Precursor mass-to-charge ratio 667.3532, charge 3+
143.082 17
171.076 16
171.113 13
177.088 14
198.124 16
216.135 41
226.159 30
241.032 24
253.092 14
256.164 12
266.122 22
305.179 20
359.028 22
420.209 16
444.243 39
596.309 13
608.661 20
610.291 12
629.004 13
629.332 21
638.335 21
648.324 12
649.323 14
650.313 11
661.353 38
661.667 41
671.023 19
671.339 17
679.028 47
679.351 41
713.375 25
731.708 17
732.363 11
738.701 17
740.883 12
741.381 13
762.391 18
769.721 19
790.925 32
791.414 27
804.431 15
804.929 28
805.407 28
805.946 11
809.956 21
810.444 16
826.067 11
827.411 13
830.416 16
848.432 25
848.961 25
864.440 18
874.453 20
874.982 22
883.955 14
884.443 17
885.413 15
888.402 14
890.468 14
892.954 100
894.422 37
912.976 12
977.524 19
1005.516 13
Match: SKGFGGKYGIDKDKVDKSA
Confidence in the match: fairly high
PTMs: none | Molecular formula: C88H142N24O29 | Calculated mass: 1999.0375 Da | Mass error: +0.2 ppm | Matched intensity: 35% | Cleavages seen: 9 of 18 | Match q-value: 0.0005 | Species: Homo sapiens | Neutral mass: 1999.038 Da
Fragment ions: {"y17++": 892.954, "precursor-NH3+++": 661.667, "b2": 216.135, "precursor-H2O+++": 661.353, "b15++": 790.925, "b16++": 848.432, "y18+++": 638.335, "y3": 305.179, "b10-H2O": 977.524, "y16++": 864.440, "y7": 762.391, "y17-NH3++": 884.443, "b2-H2O": 198.124, "y4": 420.209, "y2": 177.088, "y17-H2O++": 883.955, "b14++": 741.381, "y9": 1005.516}

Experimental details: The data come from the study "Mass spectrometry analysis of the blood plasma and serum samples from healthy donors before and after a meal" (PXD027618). The sample originates from Homo sapiens. Sample conditions: material: blood serum; clinical group: healthy; extract: endogenous peptides (below 10 kDa ultrafiltrate, C18 desalted). These are peptides measured without any protease digest. Spectra were acquired on Q Exactive HF.